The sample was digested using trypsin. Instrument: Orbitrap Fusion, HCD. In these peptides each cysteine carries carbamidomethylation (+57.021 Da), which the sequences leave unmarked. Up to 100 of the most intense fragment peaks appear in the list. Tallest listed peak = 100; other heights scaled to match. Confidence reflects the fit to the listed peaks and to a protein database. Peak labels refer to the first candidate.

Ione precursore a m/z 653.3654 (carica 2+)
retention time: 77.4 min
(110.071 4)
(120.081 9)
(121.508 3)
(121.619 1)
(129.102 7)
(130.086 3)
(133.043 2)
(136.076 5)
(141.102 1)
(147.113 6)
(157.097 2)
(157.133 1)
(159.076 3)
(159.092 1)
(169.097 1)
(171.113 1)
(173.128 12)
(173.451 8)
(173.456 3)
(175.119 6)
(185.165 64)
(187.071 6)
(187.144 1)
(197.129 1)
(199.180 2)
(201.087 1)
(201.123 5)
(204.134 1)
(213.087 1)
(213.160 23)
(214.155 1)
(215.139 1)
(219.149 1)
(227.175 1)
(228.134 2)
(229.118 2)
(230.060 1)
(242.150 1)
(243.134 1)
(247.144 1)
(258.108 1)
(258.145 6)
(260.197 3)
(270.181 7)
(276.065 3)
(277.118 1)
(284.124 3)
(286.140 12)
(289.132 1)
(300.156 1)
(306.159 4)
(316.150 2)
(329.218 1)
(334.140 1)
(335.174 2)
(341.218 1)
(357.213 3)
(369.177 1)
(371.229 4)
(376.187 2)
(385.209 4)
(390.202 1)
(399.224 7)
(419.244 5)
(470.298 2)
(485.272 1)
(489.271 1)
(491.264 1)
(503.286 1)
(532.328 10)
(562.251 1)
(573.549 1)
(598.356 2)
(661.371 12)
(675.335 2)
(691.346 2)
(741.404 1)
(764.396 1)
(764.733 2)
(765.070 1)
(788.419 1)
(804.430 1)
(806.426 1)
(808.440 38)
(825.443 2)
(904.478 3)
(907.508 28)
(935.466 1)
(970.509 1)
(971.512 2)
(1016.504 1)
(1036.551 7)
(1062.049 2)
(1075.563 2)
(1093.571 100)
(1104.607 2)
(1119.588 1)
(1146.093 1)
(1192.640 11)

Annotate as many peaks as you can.
1093.571 y9, 185.165 a2, 808.440 y6, 907.508 y7, 213.160 b2, 286.140 internal VGE, 661.371 y5, 1192.640 y10, 532.328 y4, 120.081 imm(F), 1036.551 y8, 129.102 internal VG-CO, 399.224 b4, 270.181 b3, 175.119 y1, 187.071 internal GE, 201.123 internal EV-CO, 419.244 y3, 371.229 a4, 385.209 internal VGEV, 306.159 y2, 159.076 internal GE-CO, 157.097 internal VG, 229.118 internal EV, 1075.563 y9-H2O, 376.187 internal EVF, 199.180 internal II-CO, 277.118 internal FE, 215.139 internal EI-CO, 390.202 internal FEI, 219.149 internal VF-CO, 227.175 internal II, 489.271 internal VFEI, 243.134 internal EI, 247.144 internal VF, 503.286 internal FEII, 289.132 y2-NH3

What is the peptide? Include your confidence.
1. IVGEVFEIIMR (0.99)